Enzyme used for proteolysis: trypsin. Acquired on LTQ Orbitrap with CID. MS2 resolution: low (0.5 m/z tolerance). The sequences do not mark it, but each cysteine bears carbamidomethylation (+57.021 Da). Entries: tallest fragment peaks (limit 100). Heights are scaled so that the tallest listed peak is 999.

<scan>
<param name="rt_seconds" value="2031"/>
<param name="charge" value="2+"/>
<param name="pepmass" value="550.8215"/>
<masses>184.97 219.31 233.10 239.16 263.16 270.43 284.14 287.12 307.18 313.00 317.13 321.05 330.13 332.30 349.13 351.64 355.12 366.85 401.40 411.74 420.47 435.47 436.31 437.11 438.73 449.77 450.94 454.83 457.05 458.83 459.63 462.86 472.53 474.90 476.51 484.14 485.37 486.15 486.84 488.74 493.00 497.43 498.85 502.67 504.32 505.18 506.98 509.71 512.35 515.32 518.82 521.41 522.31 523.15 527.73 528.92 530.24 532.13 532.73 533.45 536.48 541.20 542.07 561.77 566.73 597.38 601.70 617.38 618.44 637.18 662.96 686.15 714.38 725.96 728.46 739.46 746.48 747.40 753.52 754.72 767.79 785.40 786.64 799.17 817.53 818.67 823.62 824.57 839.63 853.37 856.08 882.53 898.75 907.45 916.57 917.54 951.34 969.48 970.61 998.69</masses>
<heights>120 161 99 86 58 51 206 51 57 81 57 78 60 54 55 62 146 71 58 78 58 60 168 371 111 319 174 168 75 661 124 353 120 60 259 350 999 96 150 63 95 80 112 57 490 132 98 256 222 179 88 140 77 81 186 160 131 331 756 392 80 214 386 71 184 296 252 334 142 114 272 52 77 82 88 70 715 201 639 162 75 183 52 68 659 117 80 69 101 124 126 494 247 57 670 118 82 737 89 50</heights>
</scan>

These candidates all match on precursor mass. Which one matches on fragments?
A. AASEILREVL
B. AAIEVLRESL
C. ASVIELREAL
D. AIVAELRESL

Candidate D: AIVAELRESL. A count of matched b and y ions gives 6 for A, 10 for B, 8 for C and 17 for D.

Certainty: secure
Fragment assignments: {"y2": 219.31, "y4": 504.32, "y5": 617.38, "y6": 746.48, "y7": 817.53, "y8": 916.57, "y8++": 458.83, "y9++": 515.32, "b3": 284.14, "b4": 355.12, "b6": 597.38, "b7": 753.52, "b8": 882.53, "b9": 969.48, "b9++": 485.37, "y3-H2O": 330.13, "y6-H2O": 728.46, "parent-H2O++": 542.07, "y4 13C": 505.18, "y5 13C": 618.44, "y6 13C": 747.40, "b7 13C": 754.72, "y7 13C": 818.67, "y8 13C": 917.54, "b9 13C": 970.61}